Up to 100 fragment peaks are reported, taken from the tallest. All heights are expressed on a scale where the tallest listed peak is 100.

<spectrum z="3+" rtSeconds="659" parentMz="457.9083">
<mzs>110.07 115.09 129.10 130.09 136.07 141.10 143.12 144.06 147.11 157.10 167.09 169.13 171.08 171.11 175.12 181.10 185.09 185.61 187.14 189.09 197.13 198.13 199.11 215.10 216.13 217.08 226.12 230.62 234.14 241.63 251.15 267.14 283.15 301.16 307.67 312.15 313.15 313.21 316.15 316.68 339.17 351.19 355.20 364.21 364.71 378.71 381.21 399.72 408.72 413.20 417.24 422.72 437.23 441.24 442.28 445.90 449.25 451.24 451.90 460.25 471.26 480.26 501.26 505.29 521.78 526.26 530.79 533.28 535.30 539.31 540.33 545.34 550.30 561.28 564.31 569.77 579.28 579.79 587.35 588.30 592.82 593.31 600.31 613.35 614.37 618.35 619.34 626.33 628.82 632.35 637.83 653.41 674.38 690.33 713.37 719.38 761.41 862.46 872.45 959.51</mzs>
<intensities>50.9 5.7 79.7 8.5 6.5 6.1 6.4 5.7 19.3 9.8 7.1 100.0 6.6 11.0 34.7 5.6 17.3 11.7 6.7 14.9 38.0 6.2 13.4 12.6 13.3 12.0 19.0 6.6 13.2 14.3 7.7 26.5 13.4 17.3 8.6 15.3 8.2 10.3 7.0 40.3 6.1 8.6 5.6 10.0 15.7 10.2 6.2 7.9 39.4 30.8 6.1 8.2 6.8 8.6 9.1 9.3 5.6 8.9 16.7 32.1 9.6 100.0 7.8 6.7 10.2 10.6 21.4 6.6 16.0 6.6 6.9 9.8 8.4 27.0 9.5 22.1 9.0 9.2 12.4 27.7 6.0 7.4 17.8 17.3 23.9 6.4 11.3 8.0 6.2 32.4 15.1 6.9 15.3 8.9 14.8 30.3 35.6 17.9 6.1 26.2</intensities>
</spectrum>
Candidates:
- PVDTPTSSKPQSK	confident
PTMs: none | Chemical formula: C58H98N16O22 | Precursor mass error: -0.8 ppm | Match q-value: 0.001 | Organism: Homo sapiens | Precursor neutral mass: 1370.703 Da | Peptide ends: one end was not made by the enzyme
Assignments: y1-H2O (129.10), y1-NH3 (130.09), y1 (147.11), a2 (169.13), b2 (197.13), y2-H2O (216.13), y2 (234.14), b3 (312.15), internal PQS (313.15), internal VDT (316.15), y7^2 (381.21), b4 (413.20), y8-H2O^2 (422.72), y4-H2O (441.24), p-H2O^3 (451.90), y9-H2O^2 (471.26), y9^2 (480.26), internal PTSSK (501.26), y10-H2O^2 (521.78), y10^2 (530.79), b11-NH3^2 (561.28), y5 (587.35), y11^2 (588.30), y12^2 (637.83), y6 (674.38), y7 (761.41), y8 (862.46), y9 (959.51)

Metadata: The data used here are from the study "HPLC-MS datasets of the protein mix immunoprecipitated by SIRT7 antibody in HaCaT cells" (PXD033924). This sample is of Homo sapiens origin. The digest was prepared with trypsin. Mass spectrometer Orbitrap Fusion, fragmentation HCD.